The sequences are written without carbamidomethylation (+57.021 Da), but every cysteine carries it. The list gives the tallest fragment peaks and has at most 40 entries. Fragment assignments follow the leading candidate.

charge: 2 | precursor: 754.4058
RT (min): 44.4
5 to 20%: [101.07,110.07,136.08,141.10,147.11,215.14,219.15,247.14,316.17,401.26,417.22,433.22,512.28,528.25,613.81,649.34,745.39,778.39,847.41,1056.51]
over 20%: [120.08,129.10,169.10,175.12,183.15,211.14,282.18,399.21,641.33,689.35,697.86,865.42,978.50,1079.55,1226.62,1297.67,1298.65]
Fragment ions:
  175.12 y1 +R
  399.21 y3 +SH
  528.25 y4 +E
  641.33 y5 +L
  778.39 y6 +H
  865.42 y7 +S
  433.22 y7^2+
  978.50 y8 +L
  1079.55 y9 +T
  1226.62 y10 +F
  613.81 y10^2+
  1297.67 y11 +A
  649.34 y11^2+
  697.86 y12^2+ +P
  211.14 b2 +LP
  282.18 b3 +A
  847.41 y7-H2O
  689.35 y12-NH3^2+
  512.28 b5-H2O
  183.15 a2
  745.39 prec-H2O^2+
  141.10 internal-PA-CO
  169.10 internal-PA
  215.14 internal-TL
  316.17 internal-PAF
  110.07 immonium H
  120.08 immonium F
Candidates, best first:
- LPAFTLSHLESHR | 99%
Mods: none
Calculated monoisotopic mass: 1506.7943 Da
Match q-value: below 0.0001
Observed mass: 1506.797 Da

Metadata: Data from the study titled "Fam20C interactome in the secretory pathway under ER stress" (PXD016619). Organism(s): Homo sapiens. Experimental condition: strain: HepG2; material: cells; genotype: FLAG-tagged Fam20C overexpression; extract: anti-FLAG immunoprecipitation, in-gel digest. The enzyme used for digestion was trypsin. Instrument: Q Exactive; fragmentation: HCD.